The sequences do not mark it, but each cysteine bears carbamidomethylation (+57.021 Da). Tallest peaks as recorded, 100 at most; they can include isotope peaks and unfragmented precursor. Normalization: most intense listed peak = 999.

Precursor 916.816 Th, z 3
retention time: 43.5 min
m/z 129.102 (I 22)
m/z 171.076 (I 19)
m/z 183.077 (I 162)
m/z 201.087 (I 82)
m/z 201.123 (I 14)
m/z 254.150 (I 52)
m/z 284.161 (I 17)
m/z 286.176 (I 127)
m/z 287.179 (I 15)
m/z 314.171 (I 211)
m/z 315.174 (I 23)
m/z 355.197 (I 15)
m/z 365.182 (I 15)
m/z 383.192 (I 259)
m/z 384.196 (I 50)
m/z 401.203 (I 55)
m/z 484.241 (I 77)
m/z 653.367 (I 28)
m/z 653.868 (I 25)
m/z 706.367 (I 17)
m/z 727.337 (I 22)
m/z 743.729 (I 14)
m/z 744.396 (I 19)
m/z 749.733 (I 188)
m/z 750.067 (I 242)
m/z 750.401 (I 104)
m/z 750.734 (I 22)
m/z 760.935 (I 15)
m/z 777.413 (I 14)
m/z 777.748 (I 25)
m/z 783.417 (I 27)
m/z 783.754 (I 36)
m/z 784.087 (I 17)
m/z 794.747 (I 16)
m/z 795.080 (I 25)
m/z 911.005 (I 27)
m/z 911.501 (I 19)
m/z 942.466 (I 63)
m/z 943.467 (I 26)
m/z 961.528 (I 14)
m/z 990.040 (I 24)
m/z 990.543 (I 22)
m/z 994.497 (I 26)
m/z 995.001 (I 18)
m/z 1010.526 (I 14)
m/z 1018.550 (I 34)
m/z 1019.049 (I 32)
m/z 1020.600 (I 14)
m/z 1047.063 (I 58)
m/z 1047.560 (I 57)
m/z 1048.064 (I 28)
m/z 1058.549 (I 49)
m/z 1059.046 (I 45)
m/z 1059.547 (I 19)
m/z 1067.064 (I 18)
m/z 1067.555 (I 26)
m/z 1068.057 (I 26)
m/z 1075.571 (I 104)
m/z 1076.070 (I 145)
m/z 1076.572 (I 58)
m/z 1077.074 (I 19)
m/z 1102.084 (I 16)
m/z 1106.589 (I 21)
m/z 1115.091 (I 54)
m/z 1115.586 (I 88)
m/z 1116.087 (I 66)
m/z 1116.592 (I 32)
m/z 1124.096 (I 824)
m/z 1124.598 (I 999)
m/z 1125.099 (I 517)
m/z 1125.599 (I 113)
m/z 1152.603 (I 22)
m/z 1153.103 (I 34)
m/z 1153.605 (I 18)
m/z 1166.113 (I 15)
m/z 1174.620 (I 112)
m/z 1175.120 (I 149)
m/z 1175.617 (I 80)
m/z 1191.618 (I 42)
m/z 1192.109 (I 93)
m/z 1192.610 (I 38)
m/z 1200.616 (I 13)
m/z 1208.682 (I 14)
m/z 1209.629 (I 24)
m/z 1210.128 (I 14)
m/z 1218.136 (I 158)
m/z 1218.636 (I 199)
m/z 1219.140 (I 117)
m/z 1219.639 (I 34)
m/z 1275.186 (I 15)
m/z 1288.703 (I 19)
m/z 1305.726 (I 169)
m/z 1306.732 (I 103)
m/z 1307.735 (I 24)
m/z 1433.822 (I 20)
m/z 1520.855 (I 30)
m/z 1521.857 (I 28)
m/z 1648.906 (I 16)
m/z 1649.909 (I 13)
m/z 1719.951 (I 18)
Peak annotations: y_8 1020.600, y_10 +TS 1208.682, y_11 +P 1305.726, y_11 2+ 653.367, y_12 +K 1433.822, y_13 +S 1520.855, y_13 2+ 760.935, y_14 +Q 1648.906, y_15 +A 1719.951, y_16 2+ +T 911.005, y_17 2+ +T 961.528, y_18 2+ +G 990.040, y_19 2+ +G 1018.550, y_20 2+ +G 1047.063, y_21 2+ +G 1075.571, y_22 2+ +P 1124.096, y_23 2+ +T 1174.620, y_24 2+ +S 1218.136, b_2 +(ac)-SA 201.087, b_3 +L 314.171, b_4 +S 401.203, y_11-NH3 1288.703, y_21-NH3 2+ 1067.064, y_22-H2O 2+ 1115.091, y_22-NH3 2+ 1115.586, y_23-NH3 2+ 1166.113, y_24-NH3 2+ 1209.629, b_2-H2O 183.077, b_4-H2O 383.192, b_5-H2O 484.241, a_3 286.176, int. LS 201.123, a_3 isotope 287.179, b_3 isotope 315.174, b_4-H2O isotope 384.196, y_11 2+ isotope 653.868, y_16 2+ isotope 911.501, y_18 2+ isotope 990.543, y_19 2+ isotope 1019.049, y_20 2+ isotope 1047.560, y_20 2+ 2nd isotope 1048.064, y_21 2+ isotope 1076.070, y_21 2+ 2nd isotope 1076.572, y_21 2+ 3rd isotope 1077.074, y_22-NH3 2+ isotope 1116.087, y_22-NH3 2+ 2nd isotope 1116.592, y_22 2+ isotope 1124.598, y_22 2+ 2nd isotope 1125.099, y_22 2+ 3rd isotope 1125.599, y_23 2+ isotope 1175.120, y_23 2+ 2nd isotope 1175.617, y_24-NH3 2+ isotope 1210.128, y_24 2+ isotope 1218.636, y_24 2+ 2nd isotope 1219.140, y_24 2+ 3rd isotope 1219.639, y_11 isotope 1306.732, y_11 2nd isotope 1307.735, y_13 isotope 1521.857, y_14 isotope 1649.909
Peptide candidates:
* (ac)-SALSTPGGGGTTAQSKPTSGKQRYQKL 0.99
PTMs: acetylation on the N-terminus
Theoretical neutral mass: 2747.4202 Da
Explained intensity: 79%
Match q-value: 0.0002
Precursor neutral mass: 2747.426 Da
Residues whose order the peaks leave open: S1-A2, T18-S19, G20-L27

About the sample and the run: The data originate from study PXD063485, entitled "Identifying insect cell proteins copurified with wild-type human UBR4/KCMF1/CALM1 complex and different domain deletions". The sample is from Trichoplusia ni. Sample conditions: strain: High Five cells; material: purified recombinant human UBR4/KCMF1/CALM1 complex with copurified insect proteins; extract: HisTrap affinity and size-exclusion purification. The digesting enzyme was Asp-N. Data were collected with HCD fragmentation on Orbitrap Exploris 480.